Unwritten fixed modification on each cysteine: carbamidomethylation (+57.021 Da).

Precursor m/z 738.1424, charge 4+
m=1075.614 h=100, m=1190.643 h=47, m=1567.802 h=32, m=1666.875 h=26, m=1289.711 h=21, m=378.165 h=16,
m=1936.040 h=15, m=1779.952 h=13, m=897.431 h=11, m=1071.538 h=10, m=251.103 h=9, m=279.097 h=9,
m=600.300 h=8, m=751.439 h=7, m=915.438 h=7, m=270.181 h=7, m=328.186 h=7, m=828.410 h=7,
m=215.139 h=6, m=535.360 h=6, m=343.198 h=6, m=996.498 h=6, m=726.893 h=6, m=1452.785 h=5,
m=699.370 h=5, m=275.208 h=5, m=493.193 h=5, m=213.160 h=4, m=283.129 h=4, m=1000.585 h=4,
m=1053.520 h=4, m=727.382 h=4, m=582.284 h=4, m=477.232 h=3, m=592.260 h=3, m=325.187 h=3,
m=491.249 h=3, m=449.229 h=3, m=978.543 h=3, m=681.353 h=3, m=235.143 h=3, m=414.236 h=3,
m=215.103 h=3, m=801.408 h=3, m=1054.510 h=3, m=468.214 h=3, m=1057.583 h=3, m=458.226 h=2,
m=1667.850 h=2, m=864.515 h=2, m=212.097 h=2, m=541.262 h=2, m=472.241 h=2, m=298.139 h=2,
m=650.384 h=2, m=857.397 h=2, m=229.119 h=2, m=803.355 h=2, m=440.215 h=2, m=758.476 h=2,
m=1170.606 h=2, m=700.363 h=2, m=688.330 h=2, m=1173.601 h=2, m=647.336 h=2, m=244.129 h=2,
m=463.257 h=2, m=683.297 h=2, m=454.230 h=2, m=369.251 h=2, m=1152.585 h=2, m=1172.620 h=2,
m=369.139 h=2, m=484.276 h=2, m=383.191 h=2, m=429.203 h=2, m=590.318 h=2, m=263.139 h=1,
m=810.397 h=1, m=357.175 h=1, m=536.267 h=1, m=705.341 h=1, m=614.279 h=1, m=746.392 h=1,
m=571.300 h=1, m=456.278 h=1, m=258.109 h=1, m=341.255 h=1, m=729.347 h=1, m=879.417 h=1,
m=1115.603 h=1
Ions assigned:
* 275.21 = y2 +KK
* 535.36 = y4 +FI
* 650.38 = y5 +D
* 751.44 = y6 +T
* 864.52 = y7 +L
* 1075.61 = y9 +PN
* 1190.64 = y10 +D
* 1289.71 = y11 +V
* 1452.79 = y12 +Y
* 726.89 = y12++
* 1567.80 = y13 +D
* 1666.88 = y14 +V
* 1779.95 = y15 +I
* 1936.04 = y17 +GV
* 215.14 = b2 +TL
* 343.20 = b3 +Q
* 414.24 = b4 +A
* 600.30 = b6 +GE
* 699.37 = b7 +V
* 828.41 = b8 +E
* 915.44 = b9 +S
* 1071.54 = b11 +VG
* 1170.61 = b12 +V
* 1172.62 = y10-H2O
* 1173.60 = y10-NH3
* 325.19 = b3-H2O
* 454.23 = b5-NH3
* 582.28 = b6-H2O
* 681.35 = b7-H2O
* 810.40 = b8-H2O
* 897.43 = b9-H2O
* 996.50 = b10-H2O
* 1053.52 = b11-H2O
* 1054.51 = b11-NH3
* 1152.59 = b12-H2O
* 213.16 = internal VI
* 215.10 = internal VD
* 229.12 = internal EV
* 235.14 = internal YV-CO
* 244.13 = internal SVG
* 251.10 = internal DY-CO
* 258.11 = internal AGE
* 263.14 = internal YV
* 270.18 = internal GVI
* 279.10 = internal DY
* 328.19 = internal IVD
* 357.18 = internal AGEV
* 369.25 = internal VGVI
* 378.17 = internal VDY
* 440.22 = internal DPNL
* 477.23 = internal VDYV
* 491.25 = internal IVDY
* 493.19 = internal DYVD
* 541.26 = internal PNLTD
* 688.33 = internal PNLTDF
Call: TLQAGEVESVGVIVDYVDPNLTDFIKK
Probability: 99%
PTMs: none
Elemental formula: C133H213N31O44
Calculated mass: 2948.5383 Da
Precursor error: +0.8 ppm
Matched intensity: 86%
From protein: Peptide hydrolase (SMACR_01126, A0A8S8ZU21)

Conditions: The analysed material came from Sordaria macrospora. enzyme=trypsin.